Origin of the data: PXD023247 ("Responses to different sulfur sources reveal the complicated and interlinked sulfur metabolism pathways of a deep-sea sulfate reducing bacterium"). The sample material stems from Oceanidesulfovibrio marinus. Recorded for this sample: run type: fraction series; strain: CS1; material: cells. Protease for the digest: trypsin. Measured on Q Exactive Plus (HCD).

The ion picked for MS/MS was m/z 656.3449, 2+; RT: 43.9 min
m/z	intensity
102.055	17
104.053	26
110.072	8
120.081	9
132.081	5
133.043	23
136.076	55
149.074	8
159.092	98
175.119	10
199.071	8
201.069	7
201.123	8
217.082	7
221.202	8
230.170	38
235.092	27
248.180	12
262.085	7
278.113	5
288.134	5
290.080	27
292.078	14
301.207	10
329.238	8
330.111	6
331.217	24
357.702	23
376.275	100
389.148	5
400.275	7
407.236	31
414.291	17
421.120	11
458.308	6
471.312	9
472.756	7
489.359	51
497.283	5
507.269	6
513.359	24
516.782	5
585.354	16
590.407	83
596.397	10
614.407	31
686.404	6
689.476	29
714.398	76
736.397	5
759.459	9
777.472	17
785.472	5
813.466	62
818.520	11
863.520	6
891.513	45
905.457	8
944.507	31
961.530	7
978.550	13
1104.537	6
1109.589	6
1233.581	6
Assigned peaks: 136.076 = immonium Y, 159.092 = immonium W, 217.082 = y2-H2O, 230.170 = cleaved tag, 235.092 = y2, 301.207 = b1, 414.291 = b2, 513.359 = b3, 596.397 = b4-H2O, 614.407 = b4, 759.459 = b5-H2O, 777.472 = b5, 863.520 = a6, 891.513 = b6
Candidate: (tmt)-AIVTYNWTD (99%)
PTMs: a TMT 6/10/11-plex tag on the N-terminus
Calculated mass: 1310.6710 Da
Precursor error: +3.3 ppm
From protein: Bacteriocin (DQK91_03030, A0A6P1ZMJ8)
Protein positions: 259-267
Organism: Oceanidesulfovibrio marinus
Precursor neutral mass: 1310.675 Da
Cleavage: one end was not made by the enzyme
Stretches of unproven order: T8-D9